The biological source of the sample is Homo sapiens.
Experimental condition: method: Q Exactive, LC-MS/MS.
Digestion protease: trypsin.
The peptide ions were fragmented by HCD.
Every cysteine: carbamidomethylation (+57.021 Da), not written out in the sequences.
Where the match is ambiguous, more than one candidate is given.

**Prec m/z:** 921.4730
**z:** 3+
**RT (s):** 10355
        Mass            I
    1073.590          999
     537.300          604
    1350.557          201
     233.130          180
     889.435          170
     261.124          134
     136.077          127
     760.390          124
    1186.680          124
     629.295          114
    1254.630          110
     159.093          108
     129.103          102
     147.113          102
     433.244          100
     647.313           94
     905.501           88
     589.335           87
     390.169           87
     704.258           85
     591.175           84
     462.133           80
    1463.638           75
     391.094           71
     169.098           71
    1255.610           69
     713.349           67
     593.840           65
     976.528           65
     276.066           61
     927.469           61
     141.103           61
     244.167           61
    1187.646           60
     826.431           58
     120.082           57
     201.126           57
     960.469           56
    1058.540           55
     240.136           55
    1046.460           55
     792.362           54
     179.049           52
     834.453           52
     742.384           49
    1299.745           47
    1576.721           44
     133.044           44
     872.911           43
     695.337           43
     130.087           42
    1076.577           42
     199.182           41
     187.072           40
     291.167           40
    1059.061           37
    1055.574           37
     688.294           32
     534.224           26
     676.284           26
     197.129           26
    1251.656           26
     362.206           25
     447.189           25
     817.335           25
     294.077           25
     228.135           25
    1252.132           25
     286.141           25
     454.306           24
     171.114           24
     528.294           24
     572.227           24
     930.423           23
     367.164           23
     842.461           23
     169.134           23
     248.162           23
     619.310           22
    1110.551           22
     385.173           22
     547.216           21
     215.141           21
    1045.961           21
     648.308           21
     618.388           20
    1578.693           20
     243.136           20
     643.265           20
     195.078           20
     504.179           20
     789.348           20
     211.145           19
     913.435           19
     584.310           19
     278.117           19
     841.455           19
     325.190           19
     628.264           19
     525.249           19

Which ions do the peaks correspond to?
1073.59 [y10], 537.30 [y10++], 1350.56 [b12], 233.13 [a2], 889.44 [b8], 261.12 [b2], 136.08 [imm Y], 760.39 [b7], 1186.68 [y11], 629.30 [b6-H2O], 129.10 [y1-H2O], 147.11 [y1], 647.31 [b6], 905.50 [y8], 390.17 [b3], 462.13 [ADCD internal], 1463.64 [b13], 391.09 [DCD internal], 169.10 [PA internal], 593.84 [y11++], 976.53 [y9], 276.07 [DC internal], 141.10 [PA-CO internal], 201.13 [SI internal], 960.47 [b9], 1058.54 [y19++], 240.14 [PAA internal], 834.45 [y7], 742.38 [b7-H2O], 1299.75 [y12], 1576.72 [b14], 133.04 [imm C(cam)], 130.09 [y1-NH3], 187.07 [EG internal], 1055.57 [y10-H2O], 534.22 [b5], 197.13 [LT-H2O internal], 1251.66 [y23++], 447.19 [b4], 528.29 [y10-H2O++], 248.16 [y2], 619.31 [a6], 215.14 [LT internal], 618.39 [y5], 243.14 [LE internal], 504.18 [DCDI internal], 211.15 [IP internal], 584.31 [PAASEK internal]

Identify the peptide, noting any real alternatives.
* PYEGSILEADCDILIPAASEKQ[+0.9840]LTK (prob. 0.99)

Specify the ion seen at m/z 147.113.
m/z 147.113 = y1; the last residue (K), charge 1+.

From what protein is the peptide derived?
Glutamate dehydrogenase 1, mitochondrial (GLUD1, P00367), residues 366 to 390.

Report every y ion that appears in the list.
y1, y2, y5, y7, y8, y9, y10, y11, y12, y19 and y23.

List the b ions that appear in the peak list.
b2, b3, b4, b5, b6, b7, b8, b9, b12, b13 and b14.